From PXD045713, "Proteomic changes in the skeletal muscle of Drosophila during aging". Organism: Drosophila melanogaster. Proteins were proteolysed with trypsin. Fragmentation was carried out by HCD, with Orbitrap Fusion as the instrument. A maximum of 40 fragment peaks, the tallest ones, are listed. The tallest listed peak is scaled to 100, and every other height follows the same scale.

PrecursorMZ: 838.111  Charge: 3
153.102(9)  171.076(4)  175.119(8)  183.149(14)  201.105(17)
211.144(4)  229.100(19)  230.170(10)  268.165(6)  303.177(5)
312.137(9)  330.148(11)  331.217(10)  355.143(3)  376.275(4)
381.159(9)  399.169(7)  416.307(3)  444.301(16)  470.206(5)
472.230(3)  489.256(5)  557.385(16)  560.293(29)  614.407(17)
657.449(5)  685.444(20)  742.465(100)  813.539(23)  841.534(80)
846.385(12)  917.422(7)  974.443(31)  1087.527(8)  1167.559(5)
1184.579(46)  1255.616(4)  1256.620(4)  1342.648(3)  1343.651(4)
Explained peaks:
- y1+ +R, 175.119
- y3+ +GA, 303.177
- y4+ +W, 489.256
- y5+ +A, 560.293
- y8+ +GND, 846.385
- y9+ +A, 917.422
- y10+ +G, 974.443
- y11+ +L, 1087.527
- y12+ +P, 1184.579
- y13+ +A, 1255.616
- y14+ +S, 1342.648
- b1+ +[TMT6plex]-T, 331.217
- b2+ +I, 444.301
- b3+ +L, 557.385
- b4+ +G, 614.407
- b5+ +A, 685.444
- b6+ +G, 742.465
- b7+ +V, 841.534
- y4-NH3+, 472.230
- y12-NH3+, 1167.559
- a2+, 416.307
- a5+, 657.449
- a7+, 813.539
- int(PL-CO), 183.149
- int(PM-CO), 201.105
- int(PL), 211.144
- int(PM), 229.100
- int(PLG), 268.165
- int(PMT-H2O), 312.137
- int(PMT), 330.148
- intact tag, 230.170
- y13+ isotope, 1256.620
- y14+ isotope, 1343.651
Peptide candidates: {"[TMT6plex]-TILGAGVPMTSAPLGAGNDAWGAR": "near certain, 99%"}
Mods: a TMT 6/10/11-plex tag on the N-terminus
Intensity explained: 93%
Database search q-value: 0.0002
Observed mass: 2511.311 Da
Order not fixed by the main ion series: P8-T10, G17-D19, G22-A23